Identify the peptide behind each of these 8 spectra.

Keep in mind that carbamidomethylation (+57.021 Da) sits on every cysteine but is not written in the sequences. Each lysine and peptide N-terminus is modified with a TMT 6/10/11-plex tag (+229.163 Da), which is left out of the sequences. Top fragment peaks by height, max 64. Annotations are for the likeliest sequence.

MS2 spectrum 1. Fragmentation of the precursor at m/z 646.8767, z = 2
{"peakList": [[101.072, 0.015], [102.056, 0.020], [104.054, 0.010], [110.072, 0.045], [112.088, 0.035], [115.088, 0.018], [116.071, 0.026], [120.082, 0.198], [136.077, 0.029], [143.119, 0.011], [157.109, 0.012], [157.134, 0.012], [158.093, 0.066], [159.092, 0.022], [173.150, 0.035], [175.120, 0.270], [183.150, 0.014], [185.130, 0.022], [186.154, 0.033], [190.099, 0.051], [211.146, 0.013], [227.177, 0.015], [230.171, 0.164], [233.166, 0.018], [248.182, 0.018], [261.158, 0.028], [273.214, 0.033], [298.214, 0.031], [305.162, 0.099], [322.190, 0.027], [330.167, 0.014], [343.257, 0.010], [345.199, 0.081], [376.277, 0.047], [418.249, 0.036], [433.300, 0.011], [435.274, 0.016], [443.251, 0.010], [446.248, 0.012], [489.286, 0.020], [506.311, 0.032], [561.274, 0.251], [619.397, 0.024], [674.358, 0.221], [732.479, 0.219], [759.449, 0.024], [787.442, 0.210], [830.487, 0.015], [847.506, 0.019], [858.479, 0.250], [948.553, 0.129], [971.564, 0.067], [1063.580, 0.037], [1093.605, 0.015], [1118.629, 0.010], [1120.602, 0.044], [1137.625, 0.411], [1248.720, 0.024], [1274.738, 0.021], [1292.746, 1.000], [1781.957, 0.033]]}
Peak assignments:
* 112.088 = immonium R-NH3
* 120.082 = immonium F
* 157.109 = y1-H2O
* 157.134 = internal LA-CO
* 158.093 = y1-NH3
* 175.120 = y1
* 185.130 = internal LA
* 227.177 = internal LL
* 230.171 = whole tag
* 298.214 = internal LLA
* 305.162 = y2-NH3
* 322.190 = y2
* 330.167 = internal TDL
* 345.199 = b1
* 418.249 = a2
* 435.274 = y3
* 443.251 = internal TDLL
* 446.248 = b2
* 489.286 = y4-NH3
* 506.311 = y4
* 561.274 = b3
* 619.397 = y5
* 674.358 = b4
* 732.479 = y6
* 759.449 = a5
* 787.442 = b5
* 830.487 = y7-NH3
* 847.506 = y7
* 858.479 = b6
* 948.553 = y8
* 971.564 = b7
* 1118.629 = b8
* 1292.746 = precursor
Best candidate: DTDLLALFR (0.99)
Error: +3.8 ppm

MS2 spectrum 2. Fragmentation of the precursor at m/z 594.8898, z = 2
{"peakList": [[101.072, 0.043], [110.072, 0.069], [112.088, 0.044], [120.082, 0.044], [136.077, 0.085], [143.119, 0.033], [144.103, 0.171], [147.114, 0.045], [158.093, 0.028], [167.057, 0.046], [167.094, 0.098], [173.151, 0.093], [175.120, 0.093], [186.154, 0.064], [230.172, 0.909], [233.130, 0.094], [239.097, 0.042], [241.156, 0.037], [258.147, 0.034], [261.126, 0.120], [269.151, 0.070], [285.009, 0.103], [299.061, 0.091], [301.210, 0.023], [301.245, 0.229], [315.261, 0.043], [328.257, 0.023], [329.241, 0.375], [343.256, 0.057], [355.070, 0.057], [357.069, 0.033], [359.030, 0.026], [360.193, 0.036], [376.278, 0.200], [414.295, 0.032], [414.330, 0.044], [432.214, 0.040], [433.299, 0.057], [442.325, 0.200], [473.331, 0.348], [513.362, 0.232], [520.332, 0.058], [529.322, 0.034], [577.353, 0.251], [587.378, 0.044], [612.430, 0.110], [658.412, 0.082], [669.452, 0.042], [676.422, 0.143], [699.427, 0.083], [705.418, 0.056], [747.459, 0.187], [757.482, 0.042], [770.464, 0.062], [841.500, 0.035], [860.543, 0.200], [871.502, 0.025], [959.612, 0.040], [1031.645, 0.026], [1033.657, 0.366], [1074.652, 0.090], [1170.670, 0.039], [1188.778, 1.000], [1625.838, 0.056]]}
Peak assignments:
* 230.172 = whole tag
* 301.245 = a1
* 329.241 = b1
* 376.278 = y1
* 414.330 = a2
* 433.299 = y2
* 442.325 = b2
* 513.362 = b3
* 520.332 = y3
* 577.353 = y4
* 612.430 = b4
* 658.412 = y5-H2O
* 669.452 = b5
* 676.422 = y5
* 747.459 = y6
* 860.543 = y7
* 1188.778 = precursor
Best candidate: VIAVGSGK (0.99)
Error: +0.6 ppm

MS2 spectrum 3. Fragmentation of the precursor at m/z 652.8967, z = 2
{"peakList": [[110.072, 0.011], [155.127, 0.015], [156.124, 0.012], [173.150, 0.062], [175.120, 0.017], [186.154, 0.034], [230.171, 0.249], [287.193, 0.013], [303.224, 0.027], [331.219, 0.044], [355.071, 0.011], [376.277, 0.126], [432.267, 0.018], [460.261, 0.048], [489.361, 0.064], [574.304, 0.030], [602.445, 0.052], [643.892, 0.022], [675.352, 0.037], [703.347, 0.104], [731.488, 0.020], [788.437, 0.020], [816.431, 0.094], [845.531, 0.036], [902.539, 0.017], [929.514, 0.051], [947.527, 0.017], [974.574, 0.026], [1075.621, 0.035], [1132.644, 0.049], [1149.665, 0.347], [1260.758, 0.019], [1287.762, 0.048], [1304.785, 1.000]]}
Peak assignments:
* 230.171 = whole tag
* 303.224 = a1
* 331.219 = b1
* 376.277 = y1
* 432.267 = a2
* 460.261 = b2
* 489.361 = y2
* 574.304 = b3
* 602.445 = y3
* 643.892 = precursor-H2O++
* 675.352 = a4
* 703.347 = b4
* 731.488 = y4
* 788.437 = a5
* 816.431 = b5
* 845.531 = y5
* 929.514 = b6
* 974.574 = y6
* 1304.785 = precursor
Best candidate: TENELLK (0.99)
Error: +2.7 ppm

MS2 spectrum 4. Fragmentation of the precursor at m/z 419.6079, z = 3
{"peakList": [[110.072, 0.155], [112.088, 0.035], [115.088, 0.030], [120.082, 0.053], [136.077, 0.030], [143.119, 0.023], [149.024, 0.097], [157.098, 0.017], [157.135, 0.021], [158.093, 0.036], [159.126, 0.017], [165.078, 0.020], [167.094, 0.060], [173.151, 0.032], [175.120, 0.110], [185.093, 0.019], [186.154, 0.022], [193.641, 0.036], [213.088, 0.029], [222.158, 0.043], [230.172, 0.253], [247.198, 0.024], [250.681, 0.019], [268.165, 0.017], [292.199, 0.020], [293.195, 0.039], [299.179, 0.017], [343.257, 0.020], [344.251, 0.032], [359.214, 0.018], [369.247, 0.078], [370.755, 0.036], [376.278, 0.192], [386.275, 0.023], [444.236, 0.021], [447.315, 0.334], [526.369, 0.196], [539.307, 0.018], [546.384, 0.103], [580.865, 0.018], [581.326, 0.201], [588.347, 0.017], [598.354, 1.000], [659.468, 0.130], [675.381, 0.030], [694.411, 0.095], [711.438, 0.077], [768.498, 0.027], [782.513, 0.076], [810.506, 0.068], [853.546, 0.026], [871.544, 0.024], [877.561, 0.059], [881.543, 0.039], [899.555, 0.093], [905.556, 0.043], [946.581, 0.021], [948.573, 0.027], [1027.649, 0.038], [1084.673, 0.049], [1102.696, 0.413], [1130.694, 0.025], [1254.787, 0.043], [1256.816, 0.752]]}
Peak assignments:
* 112.088 = immonium R-NH3
* 185.093 = internal PD-CO
* 193.641 = b1++
* 213.088 = internal PD
* 230.172 = whole tag
* 376.278 = y1
* 386.275 = b1
* 447.315 = y2
* 546.384 = y3
* 581.326 = b3-NH3
* 598.354 = b3
* 659.468 = y4
* 694.411 = b4-NH3
* 711.438 = b4
* 782.513 = a5
* 810.506 = b5
* 853.546 = y6-H2O
* 871.544 = y6
* 881.543 = b6
* 1256.816 = precursor
Best candidate: RPDLVAK (0.98)
Error: +0.1 ppm

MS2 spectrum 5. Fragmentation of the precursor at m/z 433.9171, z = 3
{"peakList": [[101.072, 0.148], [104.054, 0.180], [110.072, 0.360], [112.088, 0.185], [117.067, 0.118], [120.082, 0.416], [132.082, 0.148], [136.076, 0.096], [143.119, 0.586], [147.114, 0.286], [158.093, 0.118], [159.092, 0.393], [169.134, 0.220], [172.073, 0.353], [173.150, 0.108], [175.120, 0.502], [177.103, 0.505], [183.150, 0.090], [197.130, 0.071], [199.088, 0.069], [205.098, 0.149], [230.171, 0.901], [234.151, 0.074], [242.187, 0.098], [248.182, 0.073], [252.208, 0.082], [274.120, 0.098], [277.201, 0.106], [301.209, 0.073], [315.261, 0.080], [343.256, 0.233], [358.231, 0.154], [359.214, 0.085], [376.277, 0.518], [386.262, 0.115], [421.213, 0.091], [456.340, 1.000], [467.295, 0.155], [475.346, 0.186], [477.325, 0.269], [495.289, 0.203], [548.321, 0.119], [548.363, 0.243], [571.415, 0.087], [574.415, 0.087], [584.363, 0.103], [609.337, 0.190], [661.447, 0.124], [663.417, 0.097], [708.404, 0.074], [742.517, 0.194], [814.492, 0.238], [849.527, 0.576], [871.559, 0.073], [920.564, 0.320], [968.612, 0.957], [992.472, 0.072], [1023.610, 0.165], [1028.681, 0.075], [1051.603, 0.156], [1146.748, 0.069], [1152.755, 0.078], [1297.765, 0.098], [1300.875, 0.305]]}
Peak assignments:
* 110.072 = immonium H
* 112.088 = immonium R-NH3
* 120.082 = immonium F
* 158.093 = y1-NH3
* 175.120 = y1
* 230.171 = whole tag
* 301.209 = b1
* 358.231 = b2
* 467.295 = a3
* 495.289 = b3
* 609.337 = y5
* 708.404 = y6
Best candidate: AGHPVLFSSR (0.99)
Error: -0.3 ppm

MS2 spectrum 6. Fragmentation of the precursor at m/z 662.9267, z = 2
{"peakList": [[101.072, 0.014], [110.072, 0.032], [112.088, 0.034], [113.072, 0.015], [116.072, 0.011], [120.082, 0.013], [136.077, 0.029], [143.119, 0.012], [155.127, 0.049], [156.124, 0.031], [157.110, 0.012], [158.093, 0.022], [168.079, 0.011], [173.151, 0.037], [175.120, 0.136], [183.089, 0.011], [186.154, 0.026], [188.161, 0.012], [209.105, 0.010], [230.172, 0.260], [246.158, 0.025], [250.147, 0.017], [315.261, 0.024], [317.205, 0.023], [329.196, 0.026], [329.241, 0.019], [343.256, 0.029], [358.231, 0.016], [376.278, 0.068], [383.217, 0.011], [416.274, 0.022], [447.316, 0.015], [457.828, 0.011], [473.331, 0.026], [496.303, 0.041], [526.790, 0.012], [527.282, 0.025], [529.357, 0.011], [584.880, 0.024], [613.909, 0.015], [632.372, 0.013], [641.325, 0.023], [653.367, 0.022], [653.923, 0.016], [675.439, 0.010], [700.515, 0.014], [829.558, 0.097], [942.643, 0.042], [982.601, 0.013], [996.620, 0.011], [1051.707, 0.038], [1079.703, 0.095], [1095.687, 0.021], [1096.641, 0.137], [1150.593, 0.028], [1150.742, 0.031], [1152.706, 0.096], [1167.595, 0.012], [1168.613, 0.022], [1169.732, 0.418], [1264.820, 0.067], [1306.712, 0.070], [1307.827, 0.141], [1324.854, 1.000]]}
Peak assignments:
* 110.072 = immonium H
* 112.088 = immonium R-NH3
* 157.110 = y1-H2O
* 158.093 = y1-NH3
* 175.120 = y1
* 230.172 = whole tag
* 246.158 = y2
* 315.261 = a1
* 343.256 = b1
* 383.217 = y3
* 496.303 = y4
* 653.923 = precursor-H2O++
* 700.515 = b2
* 829.558 = b3
* 942.643 = b4
* 982.601 = y6
* 1051.707 = a5
* 1079.703 = b5
* 1150.742 = b6
* 1324.854 = precursor
Best candidate: IKEIHAR (0.99)
Error: -0.3 ppm

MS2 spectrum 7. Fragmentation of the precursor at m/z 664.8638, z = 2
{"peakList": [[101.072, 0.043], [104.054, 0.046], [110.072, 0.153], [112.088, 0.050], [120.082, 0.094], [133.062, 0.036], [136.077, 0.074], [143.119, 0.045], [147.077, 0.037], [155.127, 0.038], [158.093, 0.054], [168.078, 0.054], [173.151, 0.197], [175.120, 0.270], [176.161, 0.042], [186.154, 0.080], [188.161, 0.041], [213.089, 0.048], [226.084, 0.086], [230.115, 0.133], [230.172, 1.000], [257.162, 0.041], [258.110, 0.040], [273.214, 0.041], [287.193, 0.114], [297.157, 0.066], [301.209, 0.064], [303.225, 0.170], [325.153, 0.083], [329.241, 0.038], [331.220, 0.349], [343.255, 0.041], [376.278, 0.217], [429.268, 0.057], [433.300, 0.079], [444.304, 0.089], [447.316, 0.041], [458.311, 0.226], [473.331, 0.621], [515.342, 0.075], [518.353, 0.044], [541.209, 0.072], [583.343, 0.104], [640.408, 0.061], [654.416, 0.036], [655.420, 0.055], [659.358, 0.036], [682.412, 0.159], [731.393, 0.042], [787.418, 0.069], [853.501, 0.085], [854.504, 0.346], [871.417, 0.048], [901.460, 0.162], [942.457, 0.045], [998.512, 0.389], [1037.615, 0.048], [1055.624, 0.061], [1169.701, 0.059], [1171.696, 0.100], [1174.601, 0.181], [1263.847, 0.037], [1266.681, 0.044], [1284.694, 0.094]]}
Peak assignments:
* 112.088 = immonium R-NH3
* 158.093 = y1-NH3
* 175.120 = y1
* 230.172 = whole tag
* 257.162 = y2-NH3
* 258.110 = internal ADA
* 303.225 = a1
* 331.220 = b1
* 458.311 = y4
* 541.209 = internal PPCAD
* 871.417 = b6
* 901.460 = y8
* 942.457 = b7
* 998.512 = y9
Best candidate: TPPCADALVR (0.98)
Error: +0.7 ppm

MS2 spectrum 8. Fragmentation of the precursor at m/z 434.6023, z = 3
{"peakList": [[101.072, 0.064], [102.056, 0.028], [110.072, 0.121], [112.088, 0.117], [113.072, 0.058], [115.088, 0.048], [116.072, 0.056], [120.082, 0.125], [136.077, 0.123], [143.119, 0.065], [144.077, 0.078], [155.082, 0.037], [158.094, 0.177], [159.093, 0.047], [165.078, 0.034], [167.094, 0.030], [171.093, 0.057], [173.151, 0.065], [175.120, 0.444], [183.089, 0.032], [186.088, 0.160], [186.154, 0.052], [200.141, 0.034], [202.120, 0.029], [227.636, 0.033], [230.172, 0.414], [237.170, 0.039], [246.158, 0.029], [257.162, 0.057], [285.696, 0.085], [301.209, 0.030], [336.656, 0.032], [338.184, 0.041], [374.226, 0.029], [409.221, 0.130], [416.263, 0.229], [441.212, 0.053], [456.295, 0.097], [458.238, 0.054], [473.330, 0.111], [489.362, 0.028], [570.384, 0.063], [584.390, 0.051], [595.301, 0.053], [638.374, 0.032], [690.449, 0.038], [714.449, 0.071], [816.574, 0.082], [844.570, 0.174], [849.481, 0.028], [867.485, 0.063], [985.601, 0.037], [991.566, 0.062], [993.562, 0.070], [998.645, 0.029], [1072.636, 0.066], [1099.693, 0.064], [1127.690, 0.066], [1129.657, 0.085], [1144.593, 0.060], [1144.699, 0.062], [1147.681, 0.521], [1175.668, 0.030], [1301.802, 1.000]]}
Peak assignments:
* 102.056 = immonium E
* 112.088 = immonium R-NH3
* 158.094 = y1-NH3
* 175.120 = y1
* 230.172 = whole tag
* 374.226 = b2
* 441.212 = y4-NH3
* 458.238 = y4
* 816.574 = a4
* 844.570 = b4
* 985.601 = y7
* 998.645 = b6
* 1099.693 = a7
* 1127.690 = b7
* 1301.802 = precursor
Best candidate: SGLKPGER (0.98)
Error: -1.4 ppm

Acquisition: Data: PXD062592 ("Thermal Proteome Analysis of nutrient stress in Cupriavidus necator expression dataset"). The sample comes from Cupriavidus necator H16. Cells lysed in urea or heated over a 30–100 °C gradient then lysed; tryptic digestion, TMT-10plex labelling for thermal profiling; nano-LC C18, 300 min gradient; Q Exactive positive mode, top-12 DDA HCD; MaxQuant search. enzyme=trypsin. Note that the instrument was Q Exactive. Note that fragments of known charge are reported as if singly charged.